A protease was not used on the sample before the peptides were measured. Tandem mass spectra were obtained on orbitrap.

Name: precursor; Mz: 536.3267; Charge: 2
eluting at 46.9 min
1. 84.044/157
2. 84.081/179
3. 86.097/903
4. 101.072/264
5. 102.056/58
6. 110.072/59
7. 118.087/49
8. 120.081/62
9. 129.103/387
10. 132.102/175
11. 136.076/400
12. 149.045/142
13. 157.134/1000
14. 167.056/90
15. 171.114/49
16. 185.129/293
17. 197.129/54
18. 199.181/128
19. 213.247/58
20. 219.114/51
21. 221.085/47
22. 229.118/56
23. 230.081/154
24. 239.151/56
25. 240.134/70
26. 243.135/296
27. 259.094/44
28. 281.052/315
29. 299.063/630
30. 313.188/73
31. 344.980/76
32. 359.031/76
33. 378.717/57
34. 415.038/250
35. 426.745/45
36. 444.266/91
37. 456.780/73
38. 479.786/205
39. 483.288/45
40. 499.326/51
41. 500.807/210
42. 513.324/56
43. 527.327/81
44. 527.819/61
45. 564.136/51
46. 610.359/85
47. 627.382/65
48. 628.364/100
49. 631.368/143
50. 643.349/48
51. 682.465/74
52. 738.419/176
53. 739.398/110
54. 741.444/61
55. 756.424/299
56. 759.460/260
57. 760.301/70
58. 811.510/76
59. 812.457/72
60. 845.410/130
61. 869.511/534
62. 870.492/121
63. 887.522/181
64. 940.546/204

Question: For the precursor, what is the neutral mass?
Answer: 1070.639 Da, the result of (m/z minus 1.00728) times 2.

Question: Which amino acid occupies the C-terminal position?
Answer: L/I, that is, leucine or isoleucine.

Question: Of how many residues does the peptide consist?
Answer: 9 amino acid residues.

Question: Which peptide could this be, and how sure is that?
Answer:
1. ALQKKLEEL (0.99)

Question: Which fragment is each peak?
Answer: 84.044 E-18 immonium | 84.081 K-17 immonium | 86.097 L/I immonium | 101.072 Q immonium | 102.056 E immonium | 132.102 y1 | 157.134 a2 | 185.129 b2 | 243.135 y2-18 | 259.094 int(EE) | 313.188 b3 | 444.266 y7^2 | 499.326 int(KKLE) | 500.807 y8^2 | 527.327 prec-18^2 | 631.368 y5 | 682.465 b6 | 759.460 y6 | 811.510 b7 | 869.511 y7-18 | 870.492 y7-17 | 887.522 y7 | 940.546 b8

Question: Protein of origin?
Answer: Dual specificity mitogen-activated protein kinase kinase 1 (MAP2K1, Q02750), residues 32 to 40.